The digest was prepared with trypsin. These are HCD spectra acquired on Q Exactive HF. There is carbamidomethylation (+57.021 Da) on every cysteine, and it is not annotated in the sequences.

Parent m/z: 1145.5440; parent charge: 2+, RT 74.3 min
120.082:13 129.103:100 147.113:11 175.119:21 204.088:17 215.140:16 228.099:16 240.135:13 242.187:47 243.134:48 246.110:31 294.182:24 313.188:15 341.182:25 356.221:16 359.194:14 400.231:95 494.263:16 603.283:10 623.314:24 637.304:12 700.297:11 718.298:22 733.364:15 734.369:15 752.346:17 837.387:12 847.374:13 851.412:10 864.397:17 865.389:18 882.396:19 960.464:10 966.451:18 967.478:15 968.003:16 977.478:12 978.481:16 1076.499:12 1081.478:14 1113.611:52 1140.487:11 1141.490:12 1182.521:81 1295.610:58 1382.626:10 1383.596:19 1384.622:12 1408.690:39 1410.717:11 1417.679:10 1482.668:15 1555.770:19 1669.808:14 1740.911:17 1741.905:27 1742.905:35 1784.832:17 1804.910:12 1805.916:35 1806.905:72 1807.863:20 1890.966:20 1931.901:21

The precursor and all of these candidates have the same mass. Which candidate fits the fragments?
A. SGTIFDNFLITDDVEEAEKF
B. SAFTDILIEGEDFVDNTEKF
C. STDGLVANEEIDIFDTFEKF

A, which is SGTIFDNFLITDDVEEAEKF. Matches (b and y ions) = 17 for A, 1 for B and 1 for C.

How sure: 99%
Marked peaks: 1182.521 (y10), 1295.610 (y11), 1408.690 (y12), 246.110 (b3), 341.182 (b4-H2O), 294.182 (y2), 623.314 (y5), 718.298 (b7-NH3), 1931.901 (y16), 882.396 (b8), 1555.770 (y13), 966.451 (y8), 865.389 (b8-NH3), 1784.832 (y15), 752.346 (y6), 864.397 (b8-H2O), 494.263 (y4), 228.099 (b3-H2O), 359.194 (b4), 1669.808 (y14), 1081.478 (y9), 120.082 (immonium F), 977.478 (b9-H2O), 603.283 (b6-H2O), 851.412 (y7)